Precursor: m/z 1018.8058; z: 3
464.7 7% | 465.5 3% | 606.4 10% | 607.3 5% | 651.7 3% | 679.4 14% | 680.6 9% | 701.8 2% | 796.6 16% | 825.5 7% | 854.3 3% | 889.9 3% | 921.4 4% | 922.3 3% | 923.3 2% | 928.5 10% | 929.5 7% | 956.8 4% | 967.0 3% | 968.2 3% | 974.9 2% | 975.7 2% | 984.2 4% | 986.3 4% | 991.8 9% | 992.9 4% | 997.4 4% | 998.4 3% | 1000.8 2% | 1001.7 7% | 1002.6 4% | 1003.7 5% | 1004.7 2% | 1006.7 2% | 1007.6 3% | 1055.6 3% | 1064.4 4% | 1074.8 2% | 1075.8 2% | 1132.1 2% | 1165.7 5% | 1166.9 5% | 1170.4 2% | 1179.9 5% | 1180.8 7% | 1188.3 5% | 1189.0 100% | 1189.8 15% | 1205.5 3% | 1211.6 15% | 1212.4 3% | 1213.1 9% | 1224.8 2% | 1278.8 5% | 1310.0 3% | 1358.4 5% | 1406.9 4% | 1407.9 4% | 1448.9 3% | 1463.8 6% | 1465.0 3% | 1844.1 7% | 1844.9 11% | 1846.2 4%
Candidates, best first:
#1 GLP[Oxidation]GPP[Oxidation]GAP[Oxidation]GPQGFQGPPGEPGEPGGSGPM[Oxidation]GPR (confidence 35%)
#2 something else (confidence 65%)
Ion assignments: y13(2+) 606.4, b8 679.4, y17(2+) 796.6, y10 928.5, y10 M+1 929.5, y25(2+) 1189.0, y13 1211.6, y13 M+1 1212.4, b27(2+) 1213.1, b14 1278.8, b15 1406.9, b16 1463.8, b16 M+1 1465.0, b20 1844.1

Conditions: Sample organism: Mus musculus. Experimental condition: strain: C57BL/6J; material: soleus muscle; treatment: hypergravity. Peptides were produced with trypsin as the protease. Tandem mass spectra were obtained on LTQ Orbitrap Elite. Fragment m/z values are accurate only to about 0.5.